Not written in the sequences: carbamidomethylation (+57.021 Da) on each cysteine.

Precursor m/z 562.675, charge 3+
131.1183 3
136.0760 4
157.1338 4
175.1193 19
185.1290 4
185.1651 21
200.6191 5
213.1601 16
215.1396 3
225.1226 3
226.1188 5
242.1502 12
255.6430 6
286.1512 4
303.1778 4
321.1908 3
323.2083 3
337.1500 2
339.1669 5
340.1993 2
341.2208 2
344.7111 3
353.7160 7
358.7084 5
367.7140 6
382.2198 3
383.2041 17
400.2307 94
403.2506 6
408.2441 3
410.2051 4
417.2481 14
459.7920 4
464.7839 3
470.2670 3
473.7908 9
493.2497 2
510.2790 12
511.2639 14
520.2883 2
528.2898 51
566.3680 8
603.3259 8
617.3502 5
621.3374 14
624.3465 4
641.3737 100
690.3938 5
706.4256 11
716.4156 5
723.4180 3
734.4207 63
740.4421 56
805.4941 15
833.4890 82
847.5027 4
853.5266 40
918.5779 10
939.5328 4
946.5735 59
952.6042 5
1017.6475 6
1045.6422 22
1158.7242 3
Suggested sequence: SRLYTLVLVLQPQR
Assignment confidence: secure, 99%
Mods: none
Monoisotopic mass: 1684.9988 Da
Intensity explained: 91%
From protein: Oxidized purine nucleoside triphosphate hydrolase (NUDT1, P36639)
Protein positions: 4-17
Organism: Homo sapiens
Identified fragments:
  175.1193 y1 +R
  303.1778 y2 +Q
  400.2307 y3 +P
  200.6191 y3^2+
  528.2898 y4 +Q
  641.3737 y5 +L
  321.1908 y5^2+
  740.4421 y6 +V
  853.5266 y7 +L
  952.6042 y8 +V
  520.2883 b4
  621.3374 b5 +T
  734.4207 b6 +L
  367.7140 b6^2+
  833.4890 b7 +V
  417.2481 b7^2+
  946.5735 b8 +L
  473.7908 b8^2+
  1045.6422 b9 +V
  1158.7242 b10 +L
  286.1512 y2-NH3
  382.2198 y3-H2O
  383.2041 y3-NH3
  510.2790 y4-H2O
  511.2639 y4-NH3
  624.3465 y5-NH3
  723.4180 y6-NH3
  340.1993 b3-NH3
  603.3259 b5-H2O
  716.4156 b6-H2O
  358.7084 b6-H2O^2+
  408.2441 b7-H2O^2+
  464.7839 b8-H2O^2+
  706.4256 a6
  805.4941 a7
  918.5779 a8
  1017.6475 a9
  185.1651 int(LV-CO)
  213.1601 int(LV)
  215.1396 int(TL)
  226.1188 int(QP)
  242.1502 int(LQ)
  341.2208 int(VLQ)
  136.0760 immonium Y

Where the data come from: The material is from Homo sapiens. The technique used to fragment the peptides was HCD.